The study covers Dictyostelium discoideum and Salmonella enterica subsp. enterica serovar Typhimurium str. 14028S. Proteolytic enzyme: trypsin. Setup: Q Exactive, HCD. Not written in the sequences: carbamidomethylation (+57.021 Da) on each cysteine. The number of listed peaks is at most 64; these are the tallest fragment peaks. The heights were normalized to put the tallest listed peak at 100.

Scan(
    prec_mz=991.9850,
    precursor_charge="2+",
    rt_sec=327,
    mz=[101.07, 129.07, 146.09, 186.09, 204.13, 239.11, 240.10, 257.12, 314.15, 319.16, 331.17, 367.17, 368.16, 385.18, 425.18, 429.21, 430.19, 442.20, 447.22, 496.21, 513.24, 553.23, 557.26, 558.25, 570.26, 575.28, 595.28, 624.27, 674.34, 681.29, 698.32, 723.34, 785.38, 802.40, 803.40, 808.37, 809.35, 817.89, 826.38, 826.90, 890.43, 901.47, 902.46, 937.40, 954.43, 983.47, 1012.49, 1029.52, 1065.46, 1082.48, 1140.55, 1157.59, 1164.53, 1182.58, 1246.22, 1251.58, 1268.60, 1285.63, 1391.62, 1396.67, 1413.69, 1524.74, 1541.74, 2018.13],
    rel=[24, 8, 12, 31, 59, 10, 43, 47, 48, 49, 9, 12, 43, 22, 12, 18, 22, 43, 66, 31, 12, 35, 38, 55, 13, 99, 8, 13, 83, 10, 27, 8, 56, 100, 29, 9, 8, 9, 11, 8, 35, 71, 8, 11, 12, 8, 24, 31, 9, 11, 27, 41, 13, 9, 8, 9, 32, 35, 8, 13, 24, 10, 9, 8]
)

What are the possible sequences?
GQQQQQQQQVQVQQDGK
Probability: 99%

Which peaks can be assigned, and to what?
101.07 [immonium Q], 186.09 [b2], 204.13 [y2], 257.12 [internal QQ], 314.15 [b3], 319.16 [y3], 385.18 [internal QQQ], 425.18 [b4-NH3], 429.21 [y4-H2O], 430.19 [y4-NH3], 442.20 [b4], 447.22 [y4], 553.23 [b5-NH3], 557.26 [y5-H2O], 558.25 [y5-NH3], 570.26 [b5], 575.28 [y5], 674.34 [y6], 681.29 [b6-NH3], 698.32 [b6], 785.38 [y7-NH3], 802.40 [y7], 808.37 [b7-H2O], 809.35 [b7-NH3], 826.38 [b7], 826.90 [y14-NH3(2+)], 890.43 [y15-H2O(2+)], 901.47 [y8], 937.40 [b8-NH3], 954.43 [b8], 983.47 [p-NH3(2+)], 1012.49 [y9-NH3], 1029.52 [y9], 1065.46 [b9-NH3], 1082.48 [b9], 1140.55 [y10-NH3], 1157.59 [y10], 1164.53 [b10-NH3], 1268.60 [y11-NH3], 1285.63 [y11], 1396.67 [y12-NH3], 1413.69 [y12], 1524.74 [y13-NH3], 1541.74 [y13]

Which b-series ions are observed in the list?
b2, b3, b4, b5, b6, b7, b8 and b9.

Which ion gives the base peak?
The peak at m/z 802.40 is assigned to y7, which represents the last 7 residues (QVQQDGK), charge 1+.

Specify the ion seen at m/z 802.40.
mz=802.40; ion=y7; description=the last 7 residues (QVQQDGK), charge 1+